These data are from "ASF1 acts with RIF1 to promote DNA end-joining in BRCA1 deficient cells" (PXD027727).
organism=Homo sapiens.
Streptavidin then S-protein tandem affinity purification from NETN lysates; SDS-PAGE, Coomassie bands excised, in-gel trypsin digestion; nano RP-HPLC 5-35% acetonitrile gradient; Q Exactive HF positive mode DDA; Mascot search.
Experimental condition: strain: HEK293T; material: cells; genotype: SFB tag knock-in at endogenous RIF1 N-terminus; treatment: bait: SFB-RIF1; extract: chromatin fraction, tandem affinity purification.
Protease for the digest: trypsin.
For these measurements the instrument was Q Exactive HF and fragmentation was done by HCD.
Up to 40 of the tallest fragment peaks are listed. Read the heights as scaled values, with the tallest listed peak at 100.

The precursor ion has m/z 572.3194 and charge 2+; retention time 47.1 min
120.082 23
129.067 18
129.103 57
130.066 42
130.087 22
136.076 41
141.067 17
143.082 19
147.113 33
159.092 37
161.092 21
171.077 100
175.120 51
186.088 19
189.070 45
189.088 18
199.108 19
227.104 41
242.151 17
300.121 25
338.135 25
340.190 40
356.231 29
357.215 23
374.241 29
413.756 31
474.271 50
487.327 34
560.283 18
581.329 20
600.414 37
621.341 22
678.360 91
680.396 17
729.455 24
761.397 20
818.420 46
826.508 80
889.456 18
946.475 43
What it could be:
#1 STEPELIQVK - 99%
Mods: none
Precursor error: +5.2 ppm
Share of listed intensity explained: 47%
Organism: Homo sapiens
Stretches of unproven order: S1-T2, Q8-V9
Assigned peaks: {"147.113": "y1", "374.241": "y3", "487.327": "y4", "600.414": "y5", "729.455": "y6", "826.508": "y7", "413.756": "y7++", "189.088": "b2", "129.103": "y1-H2O", "130.087": "y1-NH3", "356.231": "y3-H2O", "357.215": "y3-NH3", "171.077": "b2-H2O", "300.121": "b3-H2O", "161.092": "a2", "340.190": "int PEL", "581.329": "int PELIQ", "680.396": "int PELIQV"}